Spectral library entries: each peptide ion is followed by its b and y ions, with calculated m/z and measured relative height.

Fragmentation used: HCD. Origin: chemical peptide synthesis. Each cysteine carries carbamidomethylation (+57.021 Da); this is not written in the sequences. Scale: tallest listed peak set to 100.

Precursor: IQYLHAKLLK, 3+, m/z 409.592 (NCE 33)
(147.1128, 100) <y1+>
(242.1499, 29) <b2+>
(260.1969, 47) <y2+>
(286.7101, 2) <y5++>
(328.1818, 2) <b5++>
(355.2396, 98) <y6++>
(373.2809, 27) <y3+>
(405.2133, 13) <b3+>
(411.7816, 29) <y7++>
(427.7478, 2) <b7++>
(484.2898, 6) <b8++>
(493.3133, 34) <y8++>
(501.3759, 25) <y4+>
(540.8318, 3) <b9++>
(557.3426, 8) <y9++>
(572.4130, 56) <y5+>
(709.4719, 53) <y6+>
(822.5560, 20) <y7+>
(854.4883, 4) <b7+>
(967.5724, 5) <b8+>
(985.6193, 2) <y8+>

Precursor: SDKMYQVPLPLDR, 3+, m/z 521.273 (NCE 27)
(175.1190, 7) <y1+>
(203.0663, 2) <b2+>
(250.6450, 9) <y4++>
(331.1612, 1) <b3+>
(355.7134, 22) <y6++>
(377.1654, 16) <b6++>
(403.2299, 2) <y3+>
(405.2476, 2) <y7++>
(426.6996, 3) <b7++>
(462.2017, 3) <b4+>
(475.2260, 3) <b8++>
(500.2827, 66) <y4+>
(613.3668, 7) <y5+>
(625.2650, 5) <b5+>
(710.4196, 100) <y6+>
(753.3236, 33) <b6+>
(809.4880, 3) <y7+>
(852.3920, 20) <b7+>

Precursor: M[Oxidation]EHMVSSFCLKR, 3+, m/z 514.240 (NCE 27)
(175.1190, 26) <y1+>
(208.6526, 5) <y3++>
(273.0960, 2) <b4++>
(277.0853, 12) <b2+>
(288.6679, 24) <y4++>
(303.2139, 19) <y2+>
(322.6302, 3) <b5++>
(362.2021, 33) <y5++>
(366.1462, 7) <b6++>
(405.7182, 21) <y6++>
(409.6622, 3) <b7++>
(414.1442, 18) <b3+>
(416.2980, 45) <y3+>
(449.2342, 31) <y7++>
(498.7684, 31) <y8++>
(545.1847, 17) <b4+>
(564.2886, 54) <y9++>
(576.3286, 96) <y4+>
(632.8181, 100) <y10++>
(644.2531, 22) <b5+>
(697.3394, 13) <y11++>
(723.3970, 25) <y5+>
(731.2851, 10) <b6+>
(810.4291, 17) <y6+>
(818.3171, 22) <b7+>
(897.4611, 21) <y7+>
(965.3856, 8) <b8+>
(996.5295, 10) <y8+>
(1125.4163, 4) <b9+>
(1127.5699, 3) <y9+>